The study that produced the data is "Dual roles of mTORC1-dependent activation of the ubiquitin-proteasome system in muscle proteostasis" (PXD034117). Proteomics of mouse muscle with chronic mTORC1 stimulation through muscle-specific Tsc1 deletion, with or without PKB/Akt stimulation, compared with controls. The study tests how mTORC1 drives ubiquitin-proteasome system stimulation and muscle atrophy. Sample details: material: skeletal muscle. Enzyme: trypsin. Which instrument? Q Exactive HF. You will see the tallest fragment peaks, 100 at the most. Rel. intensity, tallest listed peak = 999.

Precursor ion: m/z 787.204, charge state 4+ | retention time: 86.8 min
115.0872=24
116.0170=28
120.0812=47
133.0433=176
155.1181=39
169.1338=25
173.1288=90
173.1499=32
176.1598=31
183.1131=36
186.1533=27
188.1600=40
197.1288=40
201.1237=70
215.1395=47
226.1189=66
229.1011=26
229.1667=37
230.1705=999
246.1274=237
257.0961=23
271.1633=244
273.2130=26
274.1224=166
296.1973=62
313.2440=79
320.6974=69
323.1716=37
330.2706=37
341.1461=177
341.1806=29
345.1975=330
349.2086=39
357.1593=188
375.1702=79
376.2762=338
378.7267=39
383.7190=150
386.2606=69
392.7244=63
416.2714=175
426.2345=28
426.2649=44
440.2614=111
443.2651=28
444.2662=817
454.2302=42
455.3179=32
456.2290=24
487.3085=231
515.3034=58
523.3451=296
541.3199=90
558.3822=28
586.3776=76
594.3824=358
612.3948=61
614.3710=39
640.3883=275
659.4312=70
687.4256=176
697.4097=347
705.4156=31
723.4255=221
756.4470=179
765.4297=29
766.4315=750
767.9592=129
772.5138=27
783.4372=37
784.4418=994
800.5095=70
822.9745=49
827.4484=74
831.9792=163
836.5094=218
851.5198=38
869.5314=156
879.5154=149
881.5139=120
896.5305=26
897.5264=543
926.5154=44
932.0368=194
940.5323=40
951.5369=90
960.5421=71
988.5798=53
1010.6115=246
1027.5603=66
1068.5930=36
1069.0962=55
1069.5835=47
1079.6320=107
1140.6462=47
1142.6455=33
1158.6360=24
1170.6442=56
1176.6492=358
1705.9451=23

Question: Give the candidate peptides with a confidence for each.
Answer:
  (+229.16)-DVPVGSIIC(+57.02)ITVEK(+229.16)PQDIEAFK(+229.16) (prob. 0.99)

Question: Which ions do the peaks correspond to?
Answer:
120.0812 → immonium F
133.0433 → immonium C(cam)
169.1338 → VP-CO internal
173.1288 → SI-CO internal
183.1131 → SI-H2O internal
197.1288 → VP internal
201.1237 → SI internal
215.1395 → IT internal
226.1189 → PQ internal
230.1705 → tag ion
246.1274 → IC(+57.02)-CO internal
274.1224 → IC(+57.02) internal
296.1973 → VPV internal
341.1461 → PQD internal
341.1806 → PVGS internal
345.1975 → b1
357.1593 → C(+57.02)IT-H2O internal
375.1702 → C(+57.02)IT internal
376.2762 → y1
416.2714 → a2
444.2662 → b2
454.2302 → PQDI internal
455.3179 → K(+229.16)P internal
487.3085 → EK(+229.16) internal
523.3451 → y2
541.3199 → b3
586.3776 → VEK(+229.16) internal
594.3824 → y3
612.3948 → a4
640.3883 → b4
687.4256 → TVEK(+229.16) internal
697.4097 → b5
705.4156 → y4-H2O
723.4255 → y4
756.4470 → a6
766.4315 → b6-H2O
784.4418 → b6
822.9745 → y10-H2O^2
831.9792 → y10^2
836.5094 → y5
869.5314 → a7
879.5154 → b7-H2O
881.5139 → y11^2
897.5264 → b7
932.0368 → y12^2
951.5369 → y6
988.5798 → y13^2
1010.6115 → b8
1068.5930 → y14^2
1069.0962 → y14^2 isotope
1142.6455 → a9
1158.6360 → y8-H2O
1170.6442 → b9
1176.6492 → y8

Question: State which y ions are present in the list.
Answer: y1, y2, y3, y4, y5, y6, y8, y10, y11, y12, y13 and y14.

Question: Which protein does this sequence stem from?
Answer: Dihydrolipoyllysine-residue acetyltransferase component of pyruvate dehydrogenase complex, mitochondrial (Dlat, Q8BMF4), residues 155 to 176.